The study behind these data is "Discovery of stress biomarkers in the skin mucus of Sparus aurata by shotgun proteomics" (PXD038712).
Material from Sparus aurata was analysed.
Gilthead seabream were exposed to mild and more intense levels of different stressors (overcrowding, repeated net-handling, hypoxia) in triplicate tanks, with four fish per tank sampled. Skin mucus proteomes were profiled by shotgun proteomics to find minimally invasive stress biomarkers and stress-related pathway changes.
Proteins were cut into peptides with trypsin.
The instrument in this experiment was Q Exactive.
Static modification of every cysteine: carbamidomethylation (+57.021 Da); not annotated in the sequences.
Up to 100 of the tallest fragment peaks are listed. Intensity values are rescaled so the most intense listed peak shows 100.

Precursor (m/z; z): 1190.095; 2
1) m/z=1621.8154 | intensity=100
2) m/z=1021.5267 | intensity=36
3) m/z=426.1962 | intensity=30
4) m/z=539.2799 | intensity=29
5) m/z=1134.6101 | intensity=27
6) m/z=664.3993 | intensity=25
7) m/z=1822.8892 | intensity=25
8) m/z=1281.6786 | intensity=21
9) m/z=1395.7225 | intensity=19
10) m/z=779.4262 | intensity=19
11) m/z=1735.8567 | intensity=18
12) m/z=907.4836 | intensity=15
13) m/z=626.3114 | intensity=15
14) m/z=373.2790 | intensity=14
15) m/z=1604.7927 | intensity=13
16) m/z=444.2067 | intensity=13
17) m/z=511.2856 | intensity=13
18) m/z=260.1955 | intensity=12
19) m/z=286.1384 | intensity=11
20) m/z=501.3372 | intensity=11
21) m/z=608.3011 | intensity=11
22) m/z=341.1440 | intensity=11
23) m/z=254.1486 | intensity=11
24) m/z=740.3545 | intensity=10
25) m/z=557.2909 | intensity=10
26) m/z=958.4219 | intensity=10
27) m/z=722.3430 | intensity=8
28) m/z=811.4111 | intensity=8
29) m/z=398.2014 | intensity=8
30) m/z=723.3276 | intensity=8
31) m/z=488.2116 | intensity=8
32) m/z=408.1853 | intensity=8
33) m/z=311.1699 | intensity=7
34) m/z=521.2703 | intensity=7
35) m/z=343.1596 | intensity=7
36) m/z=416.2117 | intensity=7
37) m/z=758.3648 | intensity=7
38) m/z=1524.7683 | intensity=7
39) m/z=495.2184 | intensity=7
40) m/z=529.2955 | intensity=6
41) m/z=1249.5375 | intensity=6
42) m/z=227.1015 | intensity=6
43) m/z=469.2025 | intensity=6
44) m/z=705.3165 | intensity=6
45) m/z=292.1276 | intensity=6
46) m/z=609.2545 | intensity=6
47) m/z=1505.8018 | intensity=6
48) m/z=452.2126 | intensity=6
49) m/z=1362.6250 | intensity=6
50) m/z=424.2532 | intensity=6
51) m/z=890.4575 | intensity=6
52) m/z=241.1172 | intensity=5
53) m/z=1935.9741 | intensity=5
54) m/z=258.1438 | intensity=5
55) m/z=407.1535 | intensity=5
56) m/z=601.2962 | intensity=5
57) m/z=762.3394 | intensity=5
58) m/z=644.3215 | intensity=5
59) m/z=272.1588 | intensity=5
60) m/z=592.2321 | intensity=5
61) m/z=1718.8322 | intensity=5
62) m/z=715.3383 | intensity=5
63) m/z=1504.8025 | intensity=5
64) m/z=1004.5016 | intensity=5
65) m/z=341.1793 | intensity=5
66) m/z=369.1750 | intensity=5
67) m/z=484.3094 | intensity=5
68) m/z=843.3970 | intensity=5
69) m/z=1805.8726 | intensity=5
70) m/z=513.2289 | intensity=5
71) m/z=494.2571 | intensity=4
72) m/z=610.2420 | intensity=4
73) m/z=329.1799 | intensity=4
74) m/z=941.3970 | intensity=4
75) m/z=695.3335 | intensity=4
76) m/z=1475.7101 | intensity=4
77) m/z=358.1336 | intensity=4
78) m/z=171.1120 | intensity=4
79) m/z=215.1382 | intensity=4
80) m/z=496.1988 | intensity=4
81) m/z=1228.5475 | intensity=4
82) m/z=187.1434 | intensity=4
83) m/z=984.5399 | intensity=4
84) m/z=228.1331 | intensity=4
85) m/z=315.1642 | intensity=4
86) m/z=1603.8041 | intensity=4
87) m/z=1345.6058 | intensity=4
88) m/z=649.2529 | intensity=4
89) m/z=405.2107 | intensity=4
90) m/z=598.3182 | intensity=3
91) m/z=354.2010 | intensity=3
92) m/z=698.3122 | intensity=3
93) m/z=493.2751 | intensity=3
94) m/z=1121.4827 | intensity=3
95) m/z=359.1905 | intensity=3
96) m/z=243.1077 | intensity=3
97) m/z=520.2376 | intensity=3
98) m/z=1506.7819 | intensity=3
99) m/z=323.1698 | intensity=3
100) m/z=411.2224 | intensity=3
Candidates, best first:
1. DGLGTLSNPENFLNQDYQLLK (secure, 99%)
Modifications: none
Chemical formula: C105H163N27O36
Intensity explained: 74%
Cleavages seen: 17 of 20
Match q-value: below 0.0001
Assignments:
171.1120: internal-GL
187.1434: internal-TL-28
215.1382: internal-TL
227.1015: internal-PE
228.1331: internal-LN
243.1077: internal-NQ
254.1486: internal-LGT-18
258.1438: a3
260.1955: y2
272.1588: internal-LGT
286.1384: b3
292.1276: internal-YQ
315.1642: a4
329.1799: internal-GLGT
341.1440: internal-NPE
343.1596: b4
358.1336: internal-NQD
359.1905: internal-GTLS
373.2790: y3
405.2107: internal-YQL
407.1535: internal-QDY
416.2117: a5
426.1962: b5-18
444.2067: b5
484.3094: y4-17
488.2116: internal-PENF
501.3372: y4
520.2376: internal-DYQL
529.2955: a6
539.2799: b6-18
557.2909: b6
601.2962: internal-PENFL
626.3114: b7-18
644.3215: b7
664.3993: y5
715.3383: internal-PENFLN
740.3545: b8-18
758.3648: b8
779.4262: y6
811.4111: y13^2
890.4575: y7-17
907.4836: y7
1004.5016: y8-17
1021.5267: y8
1134.6101: y9
1228.5475: b12-17
1281.6786: y10
1395.7225: y11
1524.7683: y12
1603.8041: y13-18
1604.7927: y13-17
1621.8154: y13
1718.8322: y14-17
1735.8567: y14
1805.8726: y15-17
1822.8892: y15
1935.9741: y16